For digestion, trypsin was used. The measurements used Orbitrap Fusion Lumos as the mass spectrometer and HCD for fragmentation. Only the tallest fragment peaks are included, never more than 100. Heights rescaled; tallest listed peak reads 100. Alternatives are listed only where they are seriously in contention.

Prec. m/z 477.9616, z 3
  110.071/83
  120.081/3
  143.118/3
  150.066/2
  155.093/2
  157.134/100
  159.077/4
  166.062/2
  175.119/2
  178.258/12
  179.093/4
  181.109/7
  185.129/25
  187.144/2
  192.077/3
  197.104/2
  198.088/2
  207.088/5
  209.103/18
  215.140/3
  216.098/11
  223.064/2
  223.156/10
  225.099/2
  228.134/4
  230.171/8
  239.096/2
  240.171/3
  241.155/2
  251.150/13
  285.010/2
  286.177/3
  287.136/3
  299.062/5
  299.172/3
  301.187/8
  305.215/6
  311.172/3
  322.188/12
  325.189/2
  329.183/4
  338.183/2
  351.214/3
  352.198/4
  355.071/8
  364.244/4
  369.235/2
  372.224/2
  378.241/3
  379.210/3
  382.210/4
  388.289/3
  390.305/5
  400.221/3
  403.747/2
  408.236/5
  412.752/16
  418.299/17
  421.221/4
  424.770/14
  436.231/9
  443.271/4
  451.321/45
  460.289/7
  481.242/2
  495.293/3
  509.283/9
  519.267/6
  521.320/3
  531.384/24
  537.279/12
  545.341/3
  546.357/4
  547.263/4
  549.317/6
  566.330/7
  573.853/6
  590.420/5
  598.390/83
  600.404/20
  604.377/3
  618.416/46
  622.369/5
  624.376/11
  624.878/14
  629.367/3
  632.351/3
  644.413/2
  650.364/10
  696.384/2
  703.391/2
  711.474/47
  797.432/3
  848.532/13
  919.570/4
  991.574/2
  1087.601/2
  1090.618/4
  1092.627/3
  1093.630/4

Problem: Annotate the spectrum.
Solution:
451.321 → y1 +K[TMTpro]
598.390 → y2 +F
711.474 → y3 +L
848.532 → y4 +H
424.770 → y4^2+
919.570 → y5 +A
460.289 → y5^2+
545.341 → y7^2+ +GI
573.853 → y8^2+ +G
624.376 → y9^2+ +T
185.129 → b2 +AL
286.177 → b3 +T
400.221 → b5 +GG
325.189 → b4-18
382.210 → b5-18
495.293 → b6-18
566.330 → b7-18
703.391 → b8-18
352.198 → b8-18^2+
157.134 → a2
372.224 → a5
159.077 → internal-TG
181.109 → internal-AH-28
187.144 → internal-LT-28
198.088 → internal-TGG-18
209.103 → internal-AH
215.140 → internal-LT
216.098 → internal-TGG
223.156 → internal-HL-28
228.134 → internal-GGI
251.150 → internal-HL
299.172 → internal-GGIA
322.188 → internal-IAH
329.183 → internal-LTGG
379.210 → internal-GIAH
110.071 → imm(H)
120.081 → imm(F)
305.215 → intact tag
624.878 → y9^2+ 13C

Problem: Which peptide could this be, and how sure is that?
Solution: ALTGGIAHLFK[TMTpro], 0.99

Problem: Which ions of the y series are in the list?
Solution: y1, y2, y3, y4, y5, y7, y8 and y9.